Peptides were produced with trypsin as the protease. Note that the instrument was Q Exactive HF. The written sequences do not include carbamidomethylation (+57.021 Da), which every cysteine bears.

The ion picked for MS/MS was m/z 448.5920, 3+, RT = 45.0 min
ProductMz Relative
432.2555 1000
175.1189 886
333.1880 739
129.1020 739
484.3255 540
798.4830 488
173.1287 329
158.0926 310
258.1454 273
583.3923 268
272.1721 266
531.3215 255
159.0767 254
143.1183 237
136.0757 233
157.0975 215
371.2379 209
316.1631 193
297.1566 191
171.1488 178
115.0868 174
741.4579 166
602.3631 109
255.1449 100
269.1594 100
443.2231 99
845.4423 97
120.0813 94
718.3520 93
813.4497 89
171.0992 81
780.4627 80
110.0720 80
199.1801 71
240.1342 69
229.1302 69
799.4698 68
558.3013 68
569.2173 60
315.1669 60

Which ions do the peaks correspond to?
175.1189: y1+ +R; 333.1880: y3+ +SA; 432.2555: y4+ +V; 531.3215: y5+ +V; 602.3631: y6+ +A; 845.4423: y9+ +DGA; 258.1454: b3+ +SGI; 813.4497: b9+; 158.0926: y1-NH3+; 229.1302: y2-NH3+; 316.1631: y3-NH3+; 240.1342: b3-H2O+; 159.0767: int SA

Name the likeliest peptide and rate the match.
SGIIKDGAAVVSAR
How sure: firm, 99%
Probably co-isolated: VGGTVLVPR [z=2] - 157.0975: b2+; 272.1721: y2+; 315.1669: b4+; 371.2379: y3+; 484.3255: y4+; 583.3923: y5+; 741.4579: y7+; 798.4830: y8+